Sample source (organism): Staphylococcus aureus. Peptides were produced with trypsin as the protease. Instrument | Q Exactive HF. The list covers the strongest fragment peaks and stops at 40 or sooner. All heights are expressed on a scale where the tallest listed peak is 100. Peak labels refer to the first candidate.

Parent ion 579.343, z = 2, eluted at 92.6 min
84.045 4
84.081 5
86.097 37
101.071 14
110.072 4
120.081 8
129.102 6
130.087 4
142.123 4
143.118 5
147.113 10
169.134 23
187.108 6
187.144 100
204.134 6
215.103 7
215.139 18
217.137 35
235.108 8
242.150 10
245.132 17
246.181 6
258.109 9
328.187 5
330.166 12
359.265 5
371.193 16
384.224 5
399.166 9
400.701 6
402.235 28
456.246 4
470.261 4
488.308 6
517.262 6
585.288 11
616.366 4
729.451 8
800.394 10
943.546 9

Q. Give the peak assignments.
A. 147.113: y1+ +K; 246.181: y2+ +V; 359.265: y3+ +I; 488.308: y4+ +E; 616.366: y5+ +Q; 729.451: y6+ +L; 943.546: y8+ +DV; 215.139: b2+ +TL; 330.166: b3+ +D; 129.102: y1-H2O+; 130.087: y1-NH3+; 187.144: a2+; 187.108: internal DV-CO; 215.103: internal DV; 242.150: internal LQ; 258.109: internal QE; 328.187: internal LDV; 371.193: internal LQE; 456.246: internal DVLQ; 470.261: internal VLQE; 84.045: immonium E-H2O; 84.081: immonium K-NH3; 86.097: immonium L/I; 101.071: immonium Q

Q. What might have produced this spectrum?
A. TLDVLQEIVK
Chance of being right: 99%
Lower-ranked matches: none close

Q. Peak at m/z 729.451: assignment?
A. For m/z 729.451, the assignment is y6+: the last 6 residues (LQEIVK), charge 1+.

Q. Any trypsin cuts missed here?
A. No.

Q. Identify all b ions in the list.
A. b2 and b3.